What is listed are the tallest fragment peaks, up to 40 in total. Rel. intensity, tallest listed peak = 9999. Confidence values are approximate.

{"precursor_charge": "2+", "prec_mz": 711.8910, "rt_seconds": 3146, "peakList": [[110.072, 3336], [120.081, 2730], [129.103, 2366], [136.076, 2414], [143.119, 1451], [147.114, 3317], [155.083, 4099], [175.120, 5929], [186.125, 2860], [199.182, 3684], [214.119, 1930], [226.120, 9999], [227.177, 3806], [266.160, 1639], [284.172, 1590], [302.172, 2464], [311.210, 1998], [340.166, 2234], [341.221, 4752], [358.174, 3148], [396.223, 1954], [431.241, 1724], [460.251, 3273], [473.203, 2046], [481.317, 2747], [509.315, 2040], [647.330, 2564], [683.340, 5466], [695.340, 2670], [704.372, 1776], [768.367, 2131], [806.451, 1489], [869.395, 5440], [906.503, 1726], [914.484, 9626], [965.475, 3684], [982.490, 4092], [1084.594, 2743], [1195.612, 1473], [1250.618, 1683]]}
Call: PGALGLPEKEFHK 0.99
PTMs: none
Chemical formula: C66H103N17O18
Calculated monoisotopic mass: 1421.7667 Da
Intensity explained: 38%
Backbone bonds with an ion: 8 of 12
Species: Saccharomyces cerevisiae
Measured neutral mass: 1421.767 Da
Residues the ladder does not order: P1-G2, P7-E10
Matched peaks: 110.072 (immonium H), 120.081 (immonium F), 129.103 (y1-H2O), 147.114 (y1), 155.083 (b2), 226.120 (b3), 284.172 (y2), 396.223 (b5), 431.241 (y3), 481.317 (a6), 509.315 (b6), 914.484 (y7), 1084.594 (y9)

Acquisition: Biological source: Saccharomyces cerevisiae. Experimental condition: material: mitochondria; genotype: wild type; method: Orbitrap Exploris 480, DDA positive mode. Proteins were cut into peptides with trypsin. The experiment used HCD for fragmentation.